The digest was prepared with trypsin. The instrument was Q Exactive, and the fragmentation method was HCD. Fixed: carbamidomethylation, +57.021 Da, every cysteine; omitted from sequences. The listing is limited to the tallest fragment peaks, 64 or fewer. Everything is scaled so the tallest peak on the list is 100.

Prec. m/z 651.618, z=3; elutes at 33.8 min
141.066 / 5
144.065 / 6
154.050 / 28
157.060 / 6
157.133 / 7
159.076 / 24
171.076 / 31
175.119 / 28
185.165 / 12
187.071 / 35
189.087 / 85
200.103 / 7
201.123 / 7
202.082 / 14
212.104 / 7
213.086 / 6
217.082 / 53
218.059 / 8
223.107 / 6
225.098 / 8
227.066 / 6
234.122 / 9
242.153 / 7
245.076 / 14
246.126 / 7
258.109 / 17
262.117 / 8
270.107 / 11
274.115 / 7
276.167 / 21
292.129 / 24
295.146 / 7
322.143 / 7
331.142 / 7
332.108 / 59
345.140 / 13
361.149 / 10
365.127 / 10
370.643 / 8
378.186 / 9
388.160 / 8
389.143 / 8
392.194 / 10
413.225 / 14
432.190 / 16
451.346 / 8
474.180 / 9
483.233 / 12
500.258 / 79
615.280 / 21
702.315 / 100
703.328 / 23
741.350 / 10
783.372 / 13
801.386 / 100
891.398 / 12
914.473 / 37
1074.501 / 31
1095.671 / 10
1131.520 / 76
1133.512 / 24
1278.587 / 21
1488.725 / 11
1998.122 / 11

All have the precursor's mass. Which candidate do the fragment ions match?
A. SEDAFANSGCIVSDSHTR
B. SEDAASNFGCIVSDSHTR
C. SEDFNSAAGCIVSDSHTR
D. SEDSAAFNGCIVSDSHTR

Candidate B. The number of matched b and y ions is 12 for A, 14 for B, 12 for C and 12 for D.

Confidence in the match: 0.99
Peak identities: y1 at 175.119, y2 at 276.167, y3 at 413.225, y4 at 500.258, y5 at 615.280, y6 at 702.315, y7 at 801.386, y8 at 914.473, y9 at 1074.501, y10 at 1131.520, y11 at 1278.587, b2 at 217.082, b3 at 332.108, b5 at 474.180, y4-NH3 at 483.233, y7-H2O at 783.372, y7-H2O++ at 392.194, a2 at 189.087, internal AS-H2O at 141.066, internal AS at 159.076, internal DA at 187.071, internal SN at 202.082, internal GC at 218.059, internal SH at 225.098, internal ED-H2O at 227.066, internal NF-CO at 234.122, internal ED at 245.076, internal DAA at 258.109, internal NF at 262.117, internal GCI at 331.142, internal DAAS at 345.140, internal FGC at 365.127